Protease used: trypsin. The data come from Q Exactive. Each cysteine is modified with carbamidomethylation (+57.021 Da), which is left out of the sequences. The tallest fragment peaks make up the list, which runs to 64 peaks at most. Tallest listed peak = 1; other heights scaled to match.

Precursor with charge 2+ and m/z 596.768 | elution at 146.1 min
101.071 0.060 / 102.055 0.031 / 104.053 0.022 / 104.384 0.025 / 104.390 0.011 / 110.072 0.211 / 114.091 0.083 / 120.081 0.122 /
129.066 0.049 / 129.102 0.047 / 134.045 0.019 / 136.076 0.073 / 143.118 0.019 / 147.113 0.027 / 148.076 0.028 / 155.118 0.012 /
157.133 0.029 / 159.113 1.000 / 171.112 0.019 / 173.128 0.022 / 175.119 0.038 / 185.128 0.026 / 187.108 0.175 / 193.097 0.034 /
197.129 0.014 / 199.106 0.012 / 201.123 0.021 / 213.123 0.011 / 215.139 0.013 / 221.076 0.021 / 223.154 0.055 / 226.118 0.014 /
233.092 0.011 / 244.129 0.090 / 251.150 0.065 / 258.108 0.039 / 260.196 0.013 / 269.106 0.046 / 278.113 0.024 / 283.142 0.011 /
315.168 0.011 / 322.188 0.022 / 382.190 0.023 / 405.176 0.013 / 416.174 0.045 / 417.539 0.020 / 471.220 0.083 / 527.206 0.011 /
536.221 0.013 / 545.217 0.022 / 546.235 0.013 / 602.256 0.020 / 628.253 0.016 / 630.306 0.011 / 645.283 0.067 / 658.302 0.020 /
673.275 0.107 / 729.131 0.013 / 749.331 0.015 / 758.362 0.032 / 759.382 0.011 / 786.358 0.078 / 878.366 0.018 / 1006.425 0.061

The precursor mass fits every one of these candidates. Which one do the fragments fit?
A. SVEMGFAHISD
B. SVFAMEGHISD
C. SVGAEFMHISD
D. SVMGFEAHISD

Answer: C
Matched b and y ions: 5 for A, 5 for B, 10 for C and 5 for D.

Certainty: almost certain
Marked peaks: 134.045 [y1] | 221.076 [y2] | 471.220 [y4] | 602.256 [y5] | 749.331 [y6] | 878.366 [y7] | 1006.425 [y9] | 187.108 [b2] | 244.129 [b3] | 315.168 [b4] | 226.118 [b3-H2O] | 159.113 [a2] | 101.071 [internal GA-CO] | 129.066 [internal GA] | 173.128 [internal IS-CO] | 201.123 [internal IS] | 223.154 [internal HI-CO] | 251.150 [internal HI] | 258.108 [internal GAE] | 269.106 [internal MH] | 382.190 [internal MHI] | 405.176 [internal GAEF] | 416.174 [internal FMH] | 545.217 [internal EFMH] | 102.055 [immonium E] | 104.053 [immonium M] | 110.072 [immonium H] | 120.081 [immonium F]